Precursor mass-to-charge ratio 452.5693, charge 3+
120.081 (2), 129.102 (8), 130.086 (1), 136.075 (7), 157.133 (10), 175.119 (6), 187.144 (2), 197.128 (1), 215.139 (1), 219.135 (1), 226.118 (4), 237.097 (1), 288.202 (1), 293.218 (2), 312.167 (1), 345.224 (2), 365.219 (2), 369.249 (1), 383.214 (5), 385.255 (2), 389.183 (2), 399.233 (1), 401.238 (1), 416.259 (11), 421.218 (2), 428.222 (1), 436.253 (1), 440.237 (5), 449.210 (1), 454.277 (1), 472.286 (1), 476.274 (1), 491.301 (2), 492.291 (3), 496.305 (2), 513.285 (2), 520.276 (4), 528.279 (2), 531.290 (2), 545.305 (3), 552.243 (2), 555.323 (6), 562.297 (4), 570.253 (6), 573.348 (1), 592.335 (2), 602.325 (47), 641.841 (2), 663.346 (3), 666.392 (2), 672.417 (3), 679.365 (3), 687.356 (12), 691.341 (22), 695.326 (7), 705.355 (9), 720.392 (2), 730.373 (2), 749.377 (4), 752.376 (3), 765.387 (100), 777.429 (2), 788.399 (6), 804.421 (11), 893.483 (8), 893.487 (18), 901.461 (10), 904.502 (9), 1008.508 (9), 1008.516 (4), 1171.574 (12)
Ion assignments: y1 (175.119); y2 (288.202); y3 (345.224); y4 (416.259); y5 (545.305); y6 (602.325); y7 (765.387); y8 (893.483); y9 (1008.508); y10 (1171.574); y4-NH3 (399.233); y5-NH3 (528.279); a2 (157.133); IYDK internal (520.276); YDKY internal (570.253); Imm-Y (136.075)
Putative peptide: AIYDKYGEAGLR
Estimated confidence: high
Elemental formula: C61H94N16O19
Intensity explained: 52%
Backbone bonds with an ion: 10 of 11
Protein match: Chloroplast DnaJ-like protein 1 (CDJ1, Q66YD3)
Residues: 106-117
Protein's organism: Chlamydomonas reinhardtii
Observed mass: 1354.686 Da

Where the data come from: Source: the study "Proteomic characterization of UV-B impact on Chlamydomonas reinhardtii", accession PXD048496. This sample is of Chlamydomonas reinhardtii origin. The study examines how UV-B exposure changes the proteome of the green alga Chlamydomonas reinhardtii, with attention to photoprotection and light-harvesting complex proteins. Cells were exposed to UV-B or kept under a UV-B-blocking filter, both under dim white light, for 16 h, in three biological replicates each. Proteolysis: trypsin. For these measurements the instrument was Q Exactive HF.